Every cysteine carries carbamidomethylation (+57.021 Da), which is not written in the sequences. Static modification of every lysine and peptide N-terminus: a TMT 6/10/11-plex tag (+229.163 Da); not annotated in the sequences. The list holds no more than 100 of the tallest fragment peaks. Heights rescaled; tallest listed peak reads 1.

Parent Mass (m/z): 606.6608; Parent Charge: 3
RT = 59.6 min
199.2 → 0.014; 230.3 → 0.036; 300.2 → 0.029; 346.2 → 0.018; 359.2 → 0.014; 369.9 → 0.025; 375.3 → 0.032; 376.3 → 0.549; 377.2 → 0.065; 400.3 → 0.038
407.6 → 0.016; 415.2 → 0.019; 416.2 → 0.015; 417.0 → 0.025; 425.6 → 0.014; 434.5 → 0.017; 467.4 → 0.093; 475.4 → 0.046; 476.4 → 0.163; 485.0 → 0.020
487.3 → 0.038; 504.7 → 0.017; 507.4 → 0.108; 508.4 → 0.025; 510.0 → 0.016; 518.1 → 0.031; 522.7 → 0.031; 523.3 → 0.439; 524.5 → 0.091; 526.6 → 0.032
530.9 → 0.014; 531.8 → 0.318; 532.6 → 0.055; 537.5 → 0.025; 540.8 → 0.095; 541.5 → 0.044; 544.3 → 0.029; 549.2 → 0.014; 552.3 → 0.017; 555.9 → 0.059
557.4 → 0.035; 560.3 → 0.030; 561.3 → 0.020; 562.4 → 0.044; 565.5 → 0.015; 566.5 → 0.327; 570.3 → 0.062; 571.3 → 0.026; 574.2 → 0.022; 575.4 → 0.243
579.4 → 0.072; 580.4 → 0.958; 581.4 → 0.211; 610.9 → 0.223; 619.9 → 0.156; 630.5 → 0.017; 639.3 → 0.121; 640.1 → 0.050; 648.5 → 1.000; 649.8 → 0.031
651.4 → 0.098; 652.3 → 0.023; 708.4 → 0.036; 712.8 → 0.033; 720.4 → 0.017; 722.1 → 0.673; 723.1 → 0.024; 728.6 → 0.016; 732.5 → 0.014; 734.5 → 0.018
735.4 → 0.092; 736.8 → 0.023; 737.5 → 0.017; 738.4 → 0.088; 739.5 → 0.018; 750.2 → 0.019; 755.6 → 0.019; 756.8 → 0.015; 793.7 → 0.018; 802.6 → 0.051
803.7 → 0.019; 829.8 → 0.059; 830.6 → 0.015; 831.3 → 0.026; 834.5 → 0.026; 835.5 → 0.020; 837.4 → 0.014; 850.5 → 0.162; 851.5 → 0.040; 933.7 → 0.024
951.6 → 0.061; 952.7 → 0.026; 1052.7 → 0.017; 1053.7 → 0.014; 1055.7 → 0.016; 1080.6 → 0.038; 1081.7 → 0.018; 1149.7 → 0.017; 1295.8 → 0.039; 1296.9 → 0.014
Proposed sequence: GISTFDTESAGFK (0.99)
Modified residues: only the fixed ones | Molecular formula: C76[13C]8H130N16[15N]2O26 | Monoisotopic mass: 1816.9613 Da | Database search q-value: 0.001 | Protein match: Cation-transporting P-type ATPase N-terminal domain-containing protein (PECAL_6P04890, A0A8J2T1N8) | Location: 397-409 | Organism: Pelagomonas calceolata | Neutral mass: 1816.961 Da | Residues the ladder does not order: G1-I2, T4-F5
Annotated peaks: 376.3 [y1+]; 523.3 [y2+]; 580.4 [y3+]; 651.4 [y4+]; 738.4 [y5+]; 400.3 [b2+]; 487.3 [b3+]; 735.4 [b5+]; 850.5 [b6+]; 476.4 [b7++]; 1080.6 [b8+]; 540.8 [b8++]; 619.9 [b10++]; 648.5 [b11++]; 722.1 [b12++]; 562.4 [y3-H2O+]; 570.3 [b4-H2O+]; 467.4 [b7-H2O++]; 531.8 [b8-H2O++]; 575.4 [b9-H2O++]; 610.9 [b10-H2O++]; 639.3 [b11-H2O++]; 377.2 [y1+ iso1]; 524.5 [y2+ iso1]; 571.3 [b4-H2O+ iso1]; 581.4 [y3+ iso1]; 652.3 [y4+ iso1]; 739.5 [y5+ iso1]; 851.5 [b6+ iso1]; 1081.7 [b8+ iso1]

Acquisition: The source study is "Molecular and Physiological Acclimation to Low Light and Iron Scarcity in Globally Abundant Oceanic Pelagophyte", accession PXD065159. The sample originates from Pelagomonas calceolata. Sample details: strain: CCMP1756; material: cells; medium: Aquil synthetic seawater; mixed conditions: iron replete, deplete and resupply at high and low light, day and night, plus pooled reference; fraction: 10. The protease here was trypsin. Acquisition details: instrument LTQ Orbitrap Velos, fragmentation CID. Fragment masses are of low resolution, good to about 0.5 m/z.